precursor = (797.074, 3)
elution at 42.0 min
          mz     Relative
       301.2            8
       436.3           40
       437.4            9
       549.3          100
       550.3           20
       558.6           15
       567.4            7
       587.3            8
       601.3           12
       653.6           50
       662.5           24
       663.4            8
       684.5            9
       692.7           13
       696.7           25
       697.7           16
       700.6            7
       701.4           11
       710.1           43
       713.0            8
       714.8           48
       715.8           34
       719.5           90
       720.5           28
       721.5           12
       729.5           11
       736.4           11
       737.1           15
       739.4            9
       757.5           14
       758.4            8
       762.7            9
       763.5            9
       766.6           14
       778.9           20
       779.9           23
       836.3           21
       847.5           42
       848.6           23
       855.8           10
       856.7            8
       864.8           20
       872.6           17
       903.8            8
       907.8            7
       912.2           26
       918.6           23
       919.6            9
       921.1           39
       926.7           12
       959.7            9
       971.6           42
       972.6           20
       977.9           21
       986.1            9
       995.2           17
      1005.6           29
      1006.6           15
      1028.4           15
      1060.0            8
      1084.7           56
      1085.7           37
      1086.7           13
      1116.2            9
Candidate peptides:
#1 SALEAEKELLN[+0.9840]GQSAQGIITC[+57.0215]R: fairly high
Elemental formula: C99H169N29O37S
Monoisotopic mass: 2388.1955 Da
Matched intensity: 70%
From protein: Glycerol-3-phosphate dehydrogenase [NAD(+)] 2, mitochondrial (GPD2, P41911)
Protein positions: 373-394
Organism: Saccharomyces cerevisiae
Neutral mass: 2388.200 Da
Residues whose order the peaks leave open: S1-A2, N11-G12, C21-R22
Assignments: 436.3 y3+ +TC[+57.0215]R | 549.3 y4+ +I | 662.5 y5+ +I | 719.5 y6+ +G | 847.5 y7+ +Q | 918.6 y8+ +A | 1005.6 y9+ +S | 567.4 y10++ +Q | 653.6 y12++ +N[+0.9840]G | 710.1 y13++ +L | 766.6 y14++ +L | 959.7 y17++ +EKE | 995.2 y18++ +A | 1060.0 y19++ +E | 1116.2 y20++ +L | 601.3 b6+ | 729.5 b7+ +K | 971.6 b9+ +EL | 1084.7 b10+ +L | 736.4 b14++ | 836.3 b16++ +AQ | 864.8 b17++ +G | 921.1 b18++ +I | 977.9 b19++ +I | 1028.4 b20++ +T | 912.2 b18-H2O++ | 437.4 y3+ 13C | 550.3 y4+ 13C | 663.4 y5+ 13C | 720.5 y6+ 13C | 848.6 y7+ 13C | 919.6 y8+ 13C | 972.6 b9+ 13C | 1006.6 y9+ 13C | 1085.7 b10+ 13C

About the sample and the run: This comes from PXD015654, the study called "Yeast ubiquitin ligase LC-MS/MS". This sample is of Saccharomyces cerevisiae origin. The sample: material: cells; medium: synthetic complete medium (SILAC light/heavy); time: early logarithmic phase. The enzyme used for digestion was trypsin. Run on LTQ Orbitrap Velos, fragmented with CID. The fragment scans are low resolution (about ±0.5 m/z).